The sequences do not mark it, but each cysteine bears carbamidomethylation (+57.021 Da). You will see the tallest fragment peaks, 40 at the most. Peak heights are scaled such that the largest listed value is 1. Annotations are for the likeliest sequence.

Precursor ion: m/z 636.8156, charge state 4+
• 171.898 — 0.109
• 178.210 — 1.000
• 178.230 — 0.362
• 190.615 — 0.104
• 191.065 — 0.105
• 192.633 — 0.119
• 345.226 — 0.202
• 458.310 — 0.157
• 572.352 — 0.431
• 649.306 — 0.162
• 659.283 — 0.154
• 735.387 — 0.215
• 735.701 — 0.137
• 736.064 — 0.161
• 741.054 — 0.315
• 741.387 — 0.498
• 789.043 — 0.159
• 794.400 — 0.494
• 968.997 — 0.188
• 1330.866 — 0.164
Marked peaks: 345.226 (y3) | 458.310 (y4) | 572.352 (y5) | 741.054 (y17+++) | 741.387 (y17+++ 13C) | 794.400 (y18+++) | 968.997 (y15++)
What it could be:
1. YCQRPCDNLHLCK[GG]LNLLGR (90%)
Elemental formula: C106H174N36O31S3; Monoisotopic mass: 2543.2308 Da; Bonds covered: 6 of 18; Taxon: Homo sapiens; Measured neutral mass: 2543.233 Da

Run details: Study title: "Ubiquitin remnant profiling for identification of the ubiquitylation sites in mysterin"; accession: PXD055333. The specimen is from Homo sapiens. The sample: strain: HEK293T; material: cells; extract: K-ε-GG ubiquitin remnant peptide enrichment. Digestion: trypsin. Fragmentation by HCD; spectra measured on Orbitrap Fusion Lumos.